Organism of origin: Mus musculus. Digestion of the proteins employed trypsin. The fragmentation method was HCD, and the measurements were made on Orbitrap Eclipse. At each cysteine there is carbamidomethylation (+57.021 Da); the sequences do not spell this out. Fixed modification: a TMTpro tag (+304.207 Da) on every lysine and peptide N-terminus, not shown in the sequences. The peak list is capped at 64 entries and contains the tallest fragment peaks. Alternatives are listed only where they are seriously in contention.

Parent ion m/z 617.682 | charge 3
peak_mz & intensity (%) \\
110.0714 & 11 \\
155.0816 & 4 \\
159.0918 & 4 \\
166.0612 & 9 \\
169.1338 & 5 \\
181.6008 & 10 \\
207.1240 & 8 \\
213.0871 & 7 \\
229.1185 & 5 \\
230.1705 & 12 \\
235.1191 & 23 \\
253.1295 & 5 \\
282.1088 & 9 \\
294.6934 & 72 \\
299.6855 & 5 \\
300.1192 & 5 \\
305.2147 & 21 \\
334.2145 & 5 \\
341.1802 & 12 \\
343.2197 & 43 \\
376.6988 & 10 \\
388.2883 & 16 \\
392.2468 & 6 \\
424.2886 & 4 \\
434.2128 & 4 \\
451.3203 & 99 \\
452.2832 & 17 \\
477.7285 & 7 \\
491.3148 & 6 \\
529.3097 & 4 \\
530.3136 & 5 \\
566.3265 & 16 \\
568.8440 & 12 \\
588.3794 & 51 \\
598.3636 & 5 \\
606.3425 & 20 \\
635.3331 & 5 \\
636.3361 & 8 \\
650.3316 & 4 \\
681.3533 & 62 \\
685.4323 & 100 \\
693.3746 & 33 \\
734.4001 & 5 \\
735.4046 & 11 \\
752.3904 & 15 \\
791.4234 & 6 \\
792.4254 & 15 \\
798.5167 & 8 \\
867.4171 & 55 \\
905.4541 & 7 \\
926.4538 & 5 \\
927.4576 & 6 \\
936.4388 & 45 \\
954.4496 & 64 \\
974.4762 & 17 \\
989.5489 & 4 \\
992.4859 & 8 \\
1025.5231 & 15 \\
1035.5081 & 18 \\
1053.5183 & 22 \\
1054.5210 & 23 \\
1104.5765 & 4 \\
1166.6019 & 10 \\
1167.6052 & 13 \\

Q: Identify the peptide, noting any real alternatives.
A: FNDADSVLPHK
ID confidence: 99%

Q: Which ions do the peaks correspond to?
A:
y3 685.4323
y1 451.3203
y2^2+ 294.6934
b6 954.4496
b3 681.3533
b5 867.4171
y2 588.3794
b6-18 936.4388
y3^2+ 343.2197
PH internal 235.1191
b7 13C 1054.5210
b7 1053.5183
whole tag 305.2147
b7-18 1035.5081
b1 452.2832
b2 566.3265
a7 1025.5231
b4 752.3904
b8 13C 1167.6052
imm(H) 110.0714
b8 1166.6019
PH-28 internal 207.1240
y4 798.5167
a6 13C 927.4576
a6 926.4538
a1 424.2886

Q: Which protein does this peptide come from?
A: Tyrosyl-DNA phosphodiesterase 1 (Tdp1, Q8BJ37), residues 65 to 75.

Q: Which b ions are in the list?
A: b1, b2, b3, b4, b5, b6, b7 and b8.

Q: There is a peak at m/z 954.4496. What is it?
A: m/z 954.4496: b6, the first 6 residues (FNDADS), charge 1+.